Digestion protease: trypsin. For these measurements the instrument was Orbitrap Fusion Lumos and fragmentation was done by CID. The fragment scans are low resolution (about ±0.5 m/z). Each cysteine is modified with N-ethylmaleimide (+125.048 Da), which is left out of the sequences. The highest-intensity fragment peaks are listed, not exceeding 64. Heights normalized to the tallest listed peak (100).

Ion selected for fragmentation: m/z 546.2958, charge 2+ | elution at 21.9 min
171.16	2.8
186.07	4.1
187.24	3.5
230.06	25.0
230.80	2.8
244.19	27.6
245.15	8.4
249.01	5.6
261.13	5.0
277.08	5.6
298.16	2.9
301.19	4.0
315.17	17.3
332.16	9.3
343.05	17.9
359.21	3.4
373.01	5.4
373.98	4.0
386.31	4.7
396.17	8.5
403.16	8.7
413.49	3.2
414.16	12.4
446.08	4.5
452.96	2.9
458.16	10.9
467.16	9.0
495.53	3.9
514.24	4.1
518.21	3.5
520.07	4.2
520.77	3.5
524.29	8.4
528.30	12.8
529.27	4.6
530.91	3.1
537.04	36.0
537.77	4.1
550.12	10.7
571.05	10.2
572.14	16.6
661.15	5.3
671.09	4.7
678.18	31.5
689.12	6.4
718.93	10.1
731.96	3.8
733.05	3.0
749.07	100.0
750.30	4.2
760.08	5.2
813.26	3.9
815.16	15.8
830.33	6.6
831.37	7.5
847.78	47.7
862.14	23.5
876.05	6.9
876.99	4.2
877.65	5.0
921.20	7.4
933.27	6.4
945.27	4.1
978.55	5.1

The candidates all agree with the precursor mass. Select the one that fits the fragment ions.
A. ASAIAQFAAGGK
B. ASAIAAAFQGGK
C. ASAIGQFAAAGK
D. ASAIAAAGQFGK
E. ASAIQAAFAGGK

A; ASAIAQFAAGGK.

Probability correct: 0.99
Marked peaks:
* 261.13 = y3 +GGK
* 332.16 = y4 +A
* 403.16 = y5 +A
* 550.12 = y6 +F
* 678.18 = y7 +Q
* 749.07 = y8 +A
* 862.14 = y9 +I
* 933.27 = y10 +A
* 467.16 = y10++
* 230.06 = b3 +ASA
* 343.05 = b4 +I
* 414.16 = b5 +A
* 689.12 = b7 +QF
* 831.37 = b9 +AA
* 945.27 = b11 +GG
* 186.07 = y2-H2O
* 396.17 = b5-H2O
* 524.29 = b6-H2O
* 813.26 = b9-H2O
* 514.24 = a6
* 315.17 = a4 or y4-NH3
* 537.04 = p-H2O++